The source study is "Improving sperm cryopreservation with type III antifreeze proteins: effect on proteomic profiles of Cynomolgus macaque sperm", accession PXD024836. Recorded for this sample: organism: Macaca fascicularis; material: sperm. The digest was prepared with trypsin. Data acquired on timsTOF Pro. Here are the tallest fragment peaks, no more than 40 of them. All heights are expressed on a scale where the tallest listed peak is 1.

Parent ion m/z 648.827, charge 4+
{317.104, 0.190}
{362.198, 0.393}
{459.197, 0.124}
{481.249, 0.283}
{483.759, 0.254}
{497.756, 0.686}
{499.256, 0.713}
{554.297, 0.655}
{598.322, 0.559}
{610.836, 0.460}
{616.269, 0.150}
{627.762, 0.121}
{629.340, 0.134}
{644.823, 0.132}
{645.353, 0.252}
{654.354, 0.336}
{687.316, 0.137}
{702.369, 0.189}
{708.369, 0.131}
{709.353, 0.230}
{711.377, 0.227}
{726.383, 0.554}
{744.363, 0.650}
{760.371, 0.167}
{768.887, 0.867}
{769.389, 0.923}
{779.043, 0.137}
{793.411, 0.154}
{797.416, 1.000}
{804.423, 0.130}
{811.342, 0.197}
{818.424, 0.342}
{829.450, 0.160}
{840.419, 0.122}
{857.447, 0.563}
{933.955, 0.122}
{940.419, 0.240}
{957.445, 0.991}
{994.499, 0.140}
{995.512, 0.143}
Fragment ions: y3 +SQK 362.198, y4 +H 499.256, y5 +V 598.322, y6 +Q 726.383, y7 +A 797.416, y8 +C(+57.02) 957.445, b5 629.340, b6 +D 744.363, b7 +L 857.447, b8 +H 994.499, b8++ 497.756, b9++ +I 554.297, b10++ +I 610.836, b11++ +S 654.354, b12++ +N 711.377, b13++ +D 768.887, b14++ +V 818.424, b16++ +C(+57.02)A 933.955, y4-H2O 481.249, y6-H2O 708.369, y6-NH3 709.353, y8-NH3 940.419, b7-NH3 840.419, b11-H2O++ 645.353, b12-H2O++ 702.369, b13-NH3++ 760.371, a7 829.450, int. SND 317.104, int. VC(+57.02)AQ 459.197, b13++ M+1 769.389
Putative peptide: KLQC(+57.02)VDLHIISNDVC(+57.02)AQVHSQK
How sure: high, 99%
Not ruled out: nothing close
PTMs: carbamidomethylation on C4 and carbamidomethylation on C15; Elemental formula: C109H182N34O35S2; Intensity explained: 89%; Bond coverage: 15 of 21; Order not shown by the fragments: K1-V5, S20-K22